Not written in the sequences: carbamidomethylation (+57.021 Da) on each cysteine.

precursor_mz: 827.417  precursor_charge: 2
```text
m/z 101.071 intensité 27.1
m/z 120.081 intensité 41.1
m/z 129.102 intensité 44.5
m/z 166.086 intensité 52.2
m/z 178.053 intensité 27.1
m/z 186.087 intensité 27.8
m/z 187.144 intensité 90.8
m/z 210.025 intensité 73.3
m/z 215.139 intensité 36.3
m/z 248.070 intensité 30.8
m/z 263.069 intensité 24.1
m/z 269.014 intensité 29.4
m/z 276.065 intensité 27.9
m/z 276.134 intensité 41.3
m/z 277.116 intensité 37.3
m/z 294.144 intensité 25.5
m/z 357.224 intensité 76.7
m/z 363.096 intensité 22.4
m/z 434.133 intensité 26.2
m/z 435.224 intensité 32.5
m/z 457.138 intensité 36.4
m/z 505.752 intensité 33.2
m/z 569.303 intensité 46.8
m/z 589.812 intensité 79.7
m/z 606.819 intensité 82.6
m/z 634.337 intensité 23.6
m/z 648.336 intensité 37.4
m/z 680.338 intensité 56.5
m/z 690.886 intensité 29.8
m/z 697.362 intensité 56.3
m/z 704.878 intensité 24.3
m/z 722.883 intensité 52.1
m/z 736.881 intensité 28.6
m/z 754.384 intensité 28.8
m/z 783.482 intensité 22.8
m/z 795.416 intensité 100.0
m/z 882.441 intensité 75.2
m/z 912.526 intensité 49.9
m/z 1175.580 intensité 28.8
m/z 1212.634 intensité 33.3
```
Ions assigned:
b2: 215.139
b7: 783.482
b8: 912.526
b11: 1212.634
b11^2: 606.819
b12^2: 680.338
b13^2: 736.881
a2: 187.144
precursor-CH4SO^2: 795.416
imm Q: 101.071
Putative peptide: TIAKRNVEGQDM[Oxidation]LY
Assignment confidence: probable
Mods: oxidation on M12; Chemical formula: C70H116N20O24S; Calculated mass: 1652.8192 Da; Bond coverage: 6 of 13; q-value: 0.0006; Measured neutral mass: 1652.819 Da; Residues the ladder does not order: T1-I2, A3-V7, G9-D11

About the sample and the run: organism=Homo sapiens. Sample conditions: material: prefrontal cortex, sarkosyl-insoluble filament extract; clinical group: FTLD-TDP type C; extract: sarkosyl-insoluble, chymotrypsin digest; fraction: 1. The protease used was chymotrypsin. Instrument: Q Exactive Plus; fragmentation: HCD.